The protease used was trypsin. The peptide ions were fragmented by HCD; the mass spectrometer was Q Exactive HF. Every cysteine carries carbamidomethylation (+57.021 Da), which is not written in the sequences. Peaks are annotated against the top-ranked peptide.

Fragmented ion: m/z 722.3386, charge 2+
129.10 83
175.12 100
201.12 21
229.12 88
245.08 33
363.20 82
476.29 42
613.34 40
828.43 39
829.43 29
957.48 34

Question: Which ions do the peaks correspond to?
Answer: 175.12 [y1], 201.12 [a2], 229.12 [b2], 245.08 [internal-DE], 363.20 [y3], 476.29 [y4], 613.34 [y5], 828.43 [y7], 957.48 [y8]

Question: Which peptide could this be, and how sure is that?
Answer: LDEEENTHISTR (confident, 99%)